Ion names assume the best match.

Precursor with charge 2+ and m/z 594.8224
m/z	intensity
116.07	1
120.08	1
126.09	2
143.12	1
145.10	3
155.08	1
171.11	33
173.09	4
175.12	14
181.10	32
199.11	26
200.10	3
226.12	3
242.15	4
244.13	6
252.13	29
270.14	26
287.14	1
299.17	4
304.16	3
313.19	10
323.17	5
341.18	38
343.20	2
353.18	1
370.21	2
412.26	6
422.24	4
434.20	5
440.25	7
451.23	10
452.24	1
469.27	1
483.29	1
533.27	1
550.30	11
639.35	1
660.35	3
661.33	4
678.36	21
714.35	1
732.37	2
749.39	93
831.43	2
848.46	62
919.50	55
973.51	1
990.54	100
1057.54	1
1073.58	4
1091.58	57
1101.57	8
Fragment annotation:
120.08	Imm-F
145.10	internal-TA-CO
155.08	internal-TA-H2O
171.11	a2
173.09	internal-TA
175.12	y1
181.10	b2-H2O
199.11	b2
200.10	internal-AQ
226.12	internal-TAA-H2O
242.15	a3
244.13	internal-TAA
252.13	b3-H2O
270.14	b3
287.14	y2-NH3
299.17	internal-VAQ
304.16	y2
313.19	a4
323.17	b4-H2O
341.18	b4
343.20	internal-TAAV
370.21	internal-AVAQ
412.26	a5
422.24	b5-H2O
434.20	y3-NH3
440.25	b5
451.23	y3
533.27	y4-NH3
550.30	y4
639.35	b7
660.35	y5-H2O
661.33	y5-NH3
678.36	y5
732.37	y6-NH3
749.39	y6
831.43	y7-NH3
848.46	y7
919.50	y8
973.51	y9-NH3
990.54	y9
1073.58	y10-H2O
1091.58	y10
Candidate sequences:
1) PTAAVAQVFER - high, 99%
Chemical formula: C53H85N15O16
Theoretical neutral mass: 1187.6299 Da
Explained intensity: 97%
From protein: AT-rich interactive domain-containing protein 3B (ARID3B, Q8IVW6)
Residues: 74-84
Order taken from the database: none

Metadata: organism=Homo sapiens. Spectra were acquired by HCD fragmentation.